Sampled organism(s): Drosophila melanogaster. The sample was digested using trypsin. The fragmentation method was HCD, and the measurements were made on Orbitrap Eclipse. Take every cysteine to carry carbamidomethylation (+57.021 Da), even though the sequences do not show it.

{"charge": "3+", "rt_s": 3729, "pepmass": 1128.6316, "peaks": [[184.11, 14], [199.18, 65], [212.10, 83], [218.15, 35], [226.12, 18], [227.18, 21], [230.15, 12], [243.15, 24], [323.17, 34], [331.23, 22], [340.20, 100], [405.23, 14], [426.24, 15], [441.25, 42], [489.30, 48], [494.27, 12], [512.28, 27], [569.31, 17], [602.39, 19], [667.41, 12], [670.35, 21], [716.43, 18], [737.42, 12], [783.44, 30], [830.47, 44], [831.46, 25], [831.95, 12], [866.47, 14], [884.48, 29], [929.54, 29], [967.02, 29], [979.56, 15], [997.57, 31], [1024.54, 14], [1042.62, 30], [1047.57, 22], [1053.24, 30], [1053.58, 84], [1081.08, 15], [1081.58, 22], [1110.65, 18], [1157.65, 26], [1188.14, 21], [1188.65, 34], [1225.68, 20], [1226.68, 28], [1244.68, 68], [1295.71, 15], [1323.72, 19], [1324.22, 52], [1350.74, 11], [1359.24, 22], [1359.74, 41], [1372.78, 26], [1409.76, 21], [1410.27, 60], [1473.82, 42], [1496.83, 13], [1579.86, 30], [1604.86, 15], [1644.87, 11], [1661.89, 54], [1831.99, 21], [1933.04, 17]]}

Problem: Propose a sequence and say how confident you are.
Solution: LIPNKTAGTLTIIDTGIGMTKSDLVNNLGTIAK [near certain, 99%]

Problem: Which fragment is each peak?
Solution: 184.11 is int PN-CO, 199.18 is a2+, 212.10 is int PN, 218.15 is y2+, 227.18 is b2+, 230.15 is int KT, 243.15 is int NK, 331.23 is y3+, 340.20 is int PNK, 441.25 is int PNKT, 489.30 is y5+, 512.28 is int PNKTA, 569.31 is int PNKTAG, 602.39 is y6+, 667.41 is b6+, 716.43 is y7+, 737.42 is y14++, 830.47 is y8+, 929.54 is y9+, 967.02 is y19++, 1024.54 is y20++, 1042.62 is y10+, 1053.24 is y31+++, 1053.58 is y31+++ 13C, 1081.08 is y21++, 1081.58 is y21++ 13C, 1110.65 is b11+, 1157.65 is y11+, 1188.14 is y23++, 1188.65 is y23++ 13C, 1226.68 is y12-H2O+, 1244.68 is y12+, 1323.72 is y26++, 1324.22 is y26++ 13C, 1350.74 is y27-NH3++, 1359.24 is y27++, 1359.74 is y27++ 13C, 1372.78 is y13+, 1409.76 is y28++, 1410.27 is y28++ 13C, 1473.82 is y14+, 1604.86 is y15+, 1644.87 is y16-NH3+, 1661.89 is y16+, 1831.99 is y18+, 1933.04 is y19+